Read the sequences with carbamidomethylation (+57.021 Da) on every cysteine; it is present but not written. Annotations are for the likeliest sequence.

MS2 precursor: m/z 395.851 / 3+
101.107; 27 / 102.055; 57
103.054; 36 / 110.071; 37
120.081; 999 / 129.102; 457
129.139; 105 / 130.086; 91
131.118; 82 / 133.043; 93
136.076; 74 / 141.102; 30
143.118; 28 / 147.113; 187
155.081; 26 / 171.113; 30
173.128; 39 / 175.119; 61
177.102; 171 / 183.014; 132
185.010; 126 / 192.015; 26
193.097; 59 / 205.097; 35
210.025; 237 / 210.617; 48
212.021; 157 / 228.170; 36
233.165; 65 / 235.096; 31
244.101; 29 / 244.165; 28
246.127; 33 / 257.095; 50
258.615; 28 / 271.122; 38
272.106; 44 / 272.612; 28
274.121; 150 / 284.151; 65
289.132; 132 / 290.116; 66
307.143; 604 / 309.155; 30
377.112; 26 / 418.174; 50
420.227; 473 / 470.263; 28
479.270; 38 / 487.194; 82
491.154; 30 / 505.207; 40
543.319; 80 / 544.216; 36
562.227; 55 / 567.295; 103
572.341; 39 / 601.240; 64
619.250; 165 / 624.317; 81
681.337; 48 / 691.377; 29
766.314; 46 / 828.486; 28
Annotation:
a1 101.11
immonium E 102.06
immonium F 120.08
y1-H2O 129.10
y1-NH3 130.09
immonium C(cam) 133.04
y1 147.11
int(GF-CO) 177.10
int(GF) 205.10
y3++ 210.62
b4-H2O++ 244.10
int(IC-CO) 246.13
b2-H2O 271.12
b2-NH3 272.11
b5-H2O++ 272.61
int(IC) 274.12
y4++ 284.15
b2 289.13
y2-NH3 290.12
y2 307.14
int(CES) 377.11
b3 418.17
y3 420.23
b4-H2O 487.19
b4 505.21
b5-H2O 544.22
b5 562.23
y4 567.30
b6-H2O 601.24
b6 619.25
y5 624.32
y6 681.34
b7 766.31
Putative peptide: KCESGGFICK - 0.99
Stretches of unproven order: K1-C2

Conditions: organism=Sus scrofa domesticus. Synaptosomes were solubilised in digitonin or LMNG, with optional anti-GluA2 pre-depletion, then GluA4 complexes were purified by nanobody. Eluates were reduced, alkylated and trypsin-digested, then desalted on stage tips. Nano-LC C18 Q Exactive Plus DDA top15; MaxQuant LFQ/iBAQ. The digestion used trypsin. Spectra from Q Exactive Plus, fragmentation method HCD.